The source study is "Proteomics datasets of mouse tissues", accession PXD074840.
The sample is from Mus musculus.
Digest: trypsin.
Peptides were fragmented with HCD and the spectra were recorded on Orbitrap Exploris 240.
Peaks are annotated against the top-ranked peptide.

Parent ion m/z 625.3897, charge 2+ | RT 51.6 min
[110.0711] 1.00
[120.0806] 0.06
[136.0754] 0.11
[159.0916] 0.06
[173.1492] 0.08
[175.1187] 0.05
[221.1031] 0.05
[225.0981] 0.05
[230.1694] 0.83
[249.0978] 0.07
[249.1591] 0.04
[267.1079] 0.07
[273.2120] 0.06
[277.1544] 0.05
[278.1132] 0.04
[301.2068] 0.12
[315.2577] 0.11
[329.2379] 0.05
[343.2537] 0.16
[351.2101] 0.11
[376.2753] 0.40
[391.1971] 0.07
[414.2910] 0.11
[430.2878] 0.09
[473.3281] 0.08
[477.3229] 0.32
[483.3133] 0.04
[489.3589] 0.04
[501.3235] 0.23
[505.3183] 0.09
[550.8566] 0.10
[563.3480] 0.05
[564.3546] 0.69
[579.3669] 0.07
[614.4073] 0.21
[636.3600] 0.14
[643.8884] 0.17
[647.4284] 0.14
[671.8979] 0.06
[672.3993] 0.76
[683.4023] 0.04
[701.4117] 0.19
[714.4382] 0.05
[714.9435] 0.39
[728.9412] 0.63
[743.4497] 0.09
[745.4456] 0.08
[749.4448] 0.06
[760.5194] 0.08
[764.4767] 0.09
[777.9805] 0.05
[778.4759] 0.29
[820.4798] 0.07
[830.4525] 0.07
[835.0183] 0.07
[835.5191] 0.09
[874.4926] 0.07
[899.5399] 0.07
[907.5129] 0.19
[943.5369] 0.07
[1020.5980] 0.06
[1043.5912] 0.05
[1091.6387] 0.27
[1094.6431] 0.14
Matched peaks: y1+ 376.2753, y2+ 489.3589, y4+ 647.4284, y5+ 760.5194, b2+ 277.1544, b3+ 391.1971, a2+ 249.1591, Y immonium 136.0754, whole tag 230.1694
Proposed peptide: IYNVIGTLK(tmt)
Estimated confidence: 85%
Theoretical neutral mass: 1248.7645 Da
Explained intensity: 17%
Cleavages seen: 6 of 8
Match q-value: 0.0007
Source protein: Glutamate carboxypeptidase 2 (Folh1, O35409)
Position in protein: 357-365
Taxon: Mus musculus